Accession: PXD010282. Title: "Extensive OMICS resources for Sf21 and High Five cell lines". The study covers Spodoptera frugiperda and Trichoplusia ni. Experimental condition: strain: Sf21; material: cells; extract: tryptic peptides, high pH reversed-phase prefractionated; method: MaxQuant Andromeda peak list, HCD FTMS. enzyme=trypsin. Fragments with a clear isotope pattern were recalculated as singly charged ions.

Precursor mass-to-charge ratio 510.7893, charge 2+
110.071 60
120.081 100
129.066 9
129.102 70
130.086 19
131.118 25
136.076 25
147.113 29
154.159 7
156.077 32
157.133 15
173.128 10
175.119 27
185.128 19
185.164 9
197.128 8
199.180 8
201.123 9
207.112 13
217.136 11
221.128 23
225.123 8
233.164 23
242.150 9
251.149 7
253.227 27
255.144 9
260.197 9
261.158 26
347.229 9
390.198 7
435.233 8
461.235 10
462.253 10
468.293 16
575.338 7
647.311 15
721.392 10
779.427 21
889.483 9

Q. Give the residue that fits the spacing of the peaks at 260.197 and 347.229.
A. The two peaks differ by 87.032; this matches serine (S), residue mass 87.032.

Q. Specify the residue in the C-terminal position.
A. Lysine, symbol K.

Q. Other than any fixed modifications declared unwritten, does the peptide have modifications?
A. No, none to report.

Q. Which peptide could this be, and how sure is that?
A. LQGFLDSIK (firm, 99%)

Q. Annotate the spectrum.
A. 120.081 imm(F), 129.102 y(1)-H2O+, 147.113 y(1)+, 779.427 y(7)+, 130.086 y(1)-NH3+, 462.253 y(4)+, 347.229 y(3)+, 889.483 y(8)-H2O+, 260.197 y(2)+, 242.150 b(2)+, 225.123 b(2)-NH3+, 575.338 y(5)+

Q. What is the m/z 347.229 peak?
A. Ion: y(3)+. m/z: 347.229. Corresponds to the last 3 residues (SIK), charge 1+.

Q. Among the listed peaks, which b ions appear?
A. b2.